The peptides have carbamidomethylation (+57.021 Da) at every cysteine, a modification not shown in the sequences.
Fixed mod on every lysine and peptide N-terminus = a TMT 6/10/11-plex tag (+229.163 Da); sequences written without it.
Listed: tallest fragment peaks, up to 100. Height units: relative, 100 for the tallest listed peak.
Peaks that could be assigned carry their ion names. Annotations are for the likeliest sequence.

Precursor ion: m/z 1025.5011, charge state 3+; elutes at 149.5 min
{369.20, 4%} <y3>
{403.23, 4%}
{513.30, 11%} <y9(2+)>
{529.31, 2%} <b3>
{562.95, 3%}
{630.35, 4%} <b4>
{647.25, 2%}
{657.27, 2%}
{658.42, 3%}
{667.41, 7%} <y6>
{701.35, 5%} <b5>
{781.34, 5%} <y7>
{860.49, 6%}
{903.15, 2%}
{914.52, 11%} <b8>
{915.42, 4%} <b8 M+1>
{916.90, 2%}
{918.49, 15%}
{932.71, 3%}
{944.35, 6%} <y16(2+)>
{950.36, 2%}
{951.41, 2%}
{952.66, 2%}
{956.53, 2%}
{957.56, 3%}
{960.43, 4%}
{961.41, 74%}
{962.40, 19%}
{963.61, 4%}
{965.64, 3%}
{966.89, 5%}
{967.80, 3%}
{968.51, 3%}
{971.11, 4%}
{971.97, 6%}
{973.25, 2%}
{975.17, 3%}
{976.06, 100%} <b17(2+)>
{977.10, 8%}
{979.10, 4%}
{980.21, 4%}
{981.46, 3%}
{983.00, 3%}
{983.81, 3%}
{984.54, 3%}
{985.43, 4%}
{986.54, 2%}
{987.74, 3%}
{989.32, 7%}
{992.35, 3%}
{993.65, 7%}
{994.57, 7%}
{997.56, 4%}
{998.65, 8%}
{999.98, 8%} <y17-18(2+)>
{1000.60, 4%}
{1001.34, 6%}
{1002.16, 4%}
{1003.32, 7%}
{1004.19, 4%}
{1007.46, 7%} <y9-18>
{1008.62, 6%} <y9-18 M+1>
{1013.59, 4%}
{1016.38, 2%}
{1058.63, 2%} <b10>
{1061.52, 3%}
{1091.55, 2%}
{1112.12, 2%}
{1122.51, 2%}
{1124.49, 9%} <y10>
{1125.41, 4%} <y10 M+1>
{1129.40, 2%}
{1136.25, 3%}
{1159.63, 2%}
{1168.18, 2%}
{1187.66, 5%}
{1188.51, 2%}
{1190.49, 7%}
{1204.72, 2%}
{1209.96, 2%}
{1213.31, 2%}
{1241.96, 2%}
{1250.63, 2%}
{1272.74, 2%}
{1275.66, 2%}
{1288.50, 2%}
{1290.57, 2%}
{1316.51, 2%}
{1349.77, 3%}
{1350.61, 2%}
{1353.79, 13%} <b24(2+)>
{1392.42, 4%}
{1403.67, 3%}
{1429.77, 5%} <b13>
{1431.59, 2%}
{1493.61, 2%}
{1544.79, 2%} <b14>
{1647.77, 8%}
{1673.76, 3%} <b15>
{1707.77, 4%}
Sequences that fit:
  SVLTAGGVSGEELDENYVPM[+15.9949]NPNSPPR, probability 99%
Modified residues: oxidation on M20; Explained intensity: 37%; Backbone bonds with an ion: 14 of 26; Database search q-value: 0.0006; Protein match: GRB2-associated-binding protein 1 (Gab1, Q9QYY0); Location: 432-458; Organism: Mus musculus

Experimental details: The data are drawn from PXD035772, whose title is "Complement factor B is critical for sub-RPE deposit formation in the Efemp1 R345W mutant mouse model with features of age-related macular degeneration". organism=Mus musculus. Proteolysis was carried out with trypsin. Note that the data were acquired on Orbitrap Fusion Lumos with CID fragmentation. MS2 resolution: low (0.5 m/z tolerance).